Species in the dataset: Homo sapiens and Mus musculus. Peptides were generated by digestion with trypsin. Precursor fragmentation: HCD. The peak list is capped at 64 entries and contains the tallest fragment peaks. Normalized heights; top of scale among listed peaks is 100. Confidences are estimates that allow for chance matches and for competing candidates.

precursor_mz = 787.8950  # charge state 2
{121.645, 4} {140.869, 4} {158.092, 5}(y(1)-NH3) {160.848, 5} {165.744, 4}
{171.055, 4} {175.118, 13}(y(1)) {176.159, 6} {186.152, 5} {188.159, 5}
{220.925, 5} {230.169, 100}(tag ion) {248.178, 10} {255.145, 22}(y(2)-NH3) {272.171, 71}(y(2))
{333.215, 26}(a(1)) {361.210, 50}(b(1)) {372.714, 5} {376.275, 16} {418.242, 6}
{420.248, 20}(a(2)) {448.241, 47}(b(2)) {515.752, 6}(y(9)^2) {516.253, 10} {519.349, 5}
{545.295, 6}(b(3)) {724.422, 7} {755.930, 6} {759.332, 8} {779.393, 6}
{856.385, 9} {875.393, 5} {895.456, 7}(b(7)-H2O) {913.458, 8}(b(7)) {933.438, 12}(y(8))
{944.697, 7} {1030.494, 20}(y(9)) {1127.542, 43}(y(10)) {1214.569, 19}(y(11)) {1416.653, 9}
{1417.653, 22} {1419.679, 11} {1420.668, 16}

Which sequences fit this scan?
[TMT6plex]-MSPPPSSFNEPR
Confidence: 99%

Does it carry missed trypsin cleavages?
Missed cleavages: none.

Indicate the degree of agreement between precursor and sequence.
From the calculated m/z, 787.8954, an error of -0.5 ppm follows.

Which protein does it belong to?
Ribonucleoprotein PTB-binding 1 (Raver1, Q9CW46, Mus musculus), residues 625 to 636 (not unique: other genes encoding it, 1).